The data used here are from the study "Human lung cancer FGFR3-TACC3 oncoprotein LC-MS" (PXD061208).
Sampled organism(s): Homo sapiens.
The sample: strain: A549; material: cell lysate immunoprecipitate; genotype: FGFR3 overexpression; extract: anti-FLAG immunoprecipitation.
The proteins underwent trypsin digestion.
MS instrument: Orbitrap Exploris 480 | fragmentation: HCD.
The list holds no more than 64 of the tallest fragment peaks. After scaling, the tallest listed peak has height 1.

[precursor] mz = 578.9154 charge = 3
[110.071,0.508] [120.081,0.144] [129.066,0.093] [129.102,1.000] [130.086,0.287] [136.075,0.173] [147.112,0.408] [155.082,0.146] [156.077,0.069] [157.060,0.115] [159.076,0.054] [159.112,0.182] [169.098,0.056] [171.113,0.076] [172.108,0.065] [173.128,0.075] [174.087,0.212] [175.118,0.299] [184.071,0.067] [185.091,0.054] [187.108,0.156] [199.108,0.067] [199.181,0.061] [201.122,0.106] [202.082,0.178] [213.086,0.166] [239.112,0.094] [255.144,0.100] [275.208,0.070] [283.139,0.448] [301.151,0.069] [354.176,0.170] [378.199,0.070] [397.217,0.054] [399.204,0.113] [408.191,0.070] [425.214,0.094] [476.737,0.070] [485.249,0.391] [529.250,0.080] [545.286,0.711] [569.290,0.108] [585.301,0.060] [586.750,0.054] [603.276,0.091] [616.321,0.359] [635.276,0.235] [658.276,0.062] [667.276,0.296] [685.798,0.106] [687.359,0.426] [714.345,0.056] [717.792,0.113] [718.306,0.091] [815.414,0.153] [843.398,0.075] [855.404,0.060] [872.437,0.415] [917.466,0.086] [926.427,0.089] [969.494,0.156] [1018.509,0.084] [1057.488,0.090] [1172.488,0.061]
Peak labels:
y1 +K: 147.112
y2 +K: 275.208
y4 +M(ox)Y: 585.301
y5 +E: 714.345
y6 +E: 843.398
y10(2+): 667.276
y11(2+) +T: 717.792
b2 +NS: 202.082
b3 +V: 301.151
y1-H2O: 129.102
y1-NH3: 130.086
y7-CH4SO: 926.427
y9-CH4SO: 1172.488
y10-CH4SO(2+): 635.276
y10-H2O(2+): 658.276
y11-CH4SO(2+): 685.798
b2-H2O: 184.071
b3-H2O: 283.139
a2: 174.087
imm(Y): 136.075
Peptide call: NSVTPDMM(ox)EEM(ox)YKK - 50%; NSVTPDM(ox)MEEM(ox)YKK - 45%
Localization is not certain.
Protein match: Large ribosomal subunit protein uL18 (RPL5, P46777)
Protein positions: 229-242
Organism: Homo sapiens
Precursor neutral mass: 1733.724 Da